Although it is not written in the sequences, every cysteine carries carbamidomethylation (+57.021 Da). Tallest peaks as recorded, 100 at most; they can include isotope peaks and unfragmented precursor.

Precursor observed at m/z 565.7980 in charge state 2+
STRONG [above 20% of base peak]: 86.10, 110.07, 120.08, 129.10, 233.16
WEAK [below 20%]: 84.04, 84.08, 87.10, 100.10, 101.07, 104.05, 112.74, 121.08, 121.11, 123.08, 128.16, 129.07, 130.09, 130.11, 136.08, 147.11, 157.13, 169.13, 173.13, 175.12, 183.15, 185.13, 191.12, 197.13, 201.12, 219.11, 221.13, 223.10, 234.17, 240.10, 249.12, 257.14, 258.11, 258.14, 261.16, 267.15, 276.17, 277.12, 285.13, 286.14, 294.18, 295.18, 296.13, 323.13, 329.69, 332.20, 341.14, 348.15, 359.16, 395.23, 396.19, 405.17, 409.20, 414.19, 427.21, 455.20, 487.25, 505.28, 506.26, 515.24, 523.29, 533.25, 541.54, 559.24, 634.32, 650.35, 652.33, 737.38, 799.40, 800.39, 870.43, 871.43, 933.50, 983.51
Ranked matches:
  FLAFEQTFK - near certain
Precursor error: +0.6 ppm | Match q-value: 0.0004
Interpreted peaks:
ion	m/z
y1	147.11
y2	294.18
y3	395.23
y4	523.29
y5	652.33
y6	799.40
y7	870.43
y8	983.51
b2	261.16
b3	332.20
y1-H2O	129.10
y1-NH3	130.09
y2-H2O	276.17
y4-H2O	505.28
y4-NH3	506.26
y5-H2O	634.32
y7-NH3 2+	427.21
a2	233.16
internal-LA-CO	157.13
internal-LA	185.13
internal-AF-CO	191.12
internal-AF	219.11
internal-TF-CO	221.13
internal-EQ-H2O	240.10
internal-TF	249.12
internal-EQ	258.11
internal-FE	277.12
internal-EQT-H2O	341.14
internal-EQT	359.16
internal-FEQ	405.17
E-H2O immonium	84.04
K-NH3 immonium	84.08
L/I immonium	86.10
Q immonium	101.07
F immonium	120.08
L/I immonium iso1	87.10
F immonium iso1	121.08
y1-H2O iso1	130.11
a2 iso1	234.17
y2 iso1	295.18
y7 iso1	871.43

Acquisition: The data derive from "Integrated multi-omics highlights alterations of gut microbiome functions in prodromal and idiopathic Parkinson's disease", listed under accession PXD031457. Experimental condition: organism: human gut metagenome; material: feces. Protease used: trypsin. Source instrument: Q Exactive HF.